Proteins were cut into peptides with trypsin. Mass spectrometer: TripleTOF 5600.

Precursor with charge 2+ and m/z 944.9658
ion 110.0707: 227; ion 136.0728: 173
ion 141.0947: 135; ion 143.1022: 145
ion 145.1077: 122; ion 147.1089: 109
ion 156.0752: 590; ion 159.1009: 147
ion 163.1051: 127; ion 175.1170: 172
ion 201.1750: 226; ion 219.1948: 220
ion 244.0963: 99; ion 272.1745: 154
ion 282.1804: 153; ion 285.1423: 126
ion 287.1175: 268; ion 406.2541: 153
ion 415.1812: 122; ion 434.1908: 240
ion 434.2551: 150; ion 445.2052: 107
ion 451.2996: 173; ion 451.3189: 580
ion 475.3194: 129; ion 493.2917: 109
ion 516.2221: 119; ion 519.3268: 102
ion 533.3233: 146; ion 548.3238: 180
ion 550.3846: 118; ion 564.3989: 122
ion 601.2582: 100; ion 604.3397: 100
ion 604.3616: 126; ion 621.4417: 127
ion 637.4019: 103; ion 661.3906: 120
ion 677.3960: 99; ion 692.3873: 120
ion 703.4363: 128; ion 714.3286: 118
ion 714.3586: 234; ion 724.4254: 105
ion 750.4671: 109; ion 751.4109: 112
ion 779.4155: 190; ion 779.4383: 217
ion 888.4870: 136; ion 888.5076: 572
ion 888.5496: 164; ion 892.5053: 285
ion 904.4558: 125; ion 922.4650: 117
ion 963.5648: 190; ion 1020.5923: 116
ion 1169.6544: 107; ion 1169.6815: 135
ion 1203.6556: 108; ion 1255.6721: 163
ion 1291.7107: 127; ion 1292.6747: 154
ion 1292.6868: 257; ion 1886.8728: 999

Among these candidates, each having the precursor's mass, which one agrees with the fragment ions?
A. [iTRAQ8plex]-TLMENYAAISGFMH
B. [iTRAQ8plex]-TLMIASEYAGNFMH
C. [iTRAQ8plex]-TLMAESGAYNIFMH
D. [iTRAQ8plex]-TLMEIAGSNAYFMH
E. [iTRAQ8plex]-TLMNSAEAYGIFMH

D = [iTRAQ8plex]-TLMEIAGSNAYFMH. b and y ion matches: 5 for A, 4 for B, 4 for C, 8 for D and 4 for E.

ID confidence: 99%
Peak identities:
m/z 110.0707: H immonium
m/z 136.0728: Y immonium
m/z 156.0752: y1
m/z 287.1175: y2
m/z 406.2541: b1
m/z 434.1908: y3
m/z 779.4383: b4
m/z 892.5053: b5
m/z 963.5648: b6
m/z 1203.6556: b9-H2O
m/z 1292.6868: b10